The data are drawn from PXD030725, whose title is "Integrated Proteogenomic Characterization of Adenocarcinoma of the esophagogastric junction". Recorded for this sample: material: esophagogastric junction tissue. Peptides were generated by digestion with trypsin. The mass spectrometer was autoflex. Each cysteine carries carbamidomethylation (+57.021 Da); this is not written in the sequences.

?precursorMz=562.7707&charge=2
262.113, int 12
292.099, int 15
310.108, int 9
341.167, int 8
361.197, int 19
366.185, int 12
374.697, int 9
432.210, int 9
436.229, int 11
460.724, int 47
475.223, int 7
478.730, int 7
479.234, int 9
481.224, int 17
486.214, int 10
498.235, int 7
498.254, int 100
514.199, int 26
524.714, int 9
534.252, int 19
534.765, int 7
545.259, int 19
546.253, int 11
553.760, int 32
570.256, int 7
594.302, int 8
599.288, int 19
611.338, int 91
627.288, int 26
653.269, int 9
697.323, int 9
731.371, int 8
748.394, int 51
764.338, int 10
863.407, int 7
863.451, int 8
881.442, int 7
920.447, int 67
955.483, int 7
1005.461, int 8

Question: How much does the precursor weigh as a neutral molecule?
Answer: 1123.527 Da, found by subtracting 1.00728 from the m/z and multiplying the difference by 2.

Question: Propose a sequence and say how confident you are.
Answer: GFGDHIHWR
Reliability: confident

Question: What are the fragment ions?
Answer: 262.113 (b3), 361.197 (y2), 366.185 (y5-NH3++), 374.697 (y5++), 432.210 (y6++), 460.724 (y7++), 481.224 (y3-NH3), 498.254 (y3), 514.199 (b5), 534.252 (y8++), 553.760 (parent-H2O++), 594.302 (y4-NH3), 599.288 (a6), 611.338 (y4), 627.288 (b6), 731.371 (y5-NH3), 748.394 (y5), 764.338 (b7), 863.407 (y6), 920.447 (y7)

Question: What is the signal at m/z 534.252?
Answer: m/z 534.252 is identified as y8++, representing the last 8 residues (FGDHIHWR), charge 2+.

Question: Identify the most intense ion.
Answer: The identity of the m/z 498.254 peak is y3: the last 3 residues (HWR), charge 1+.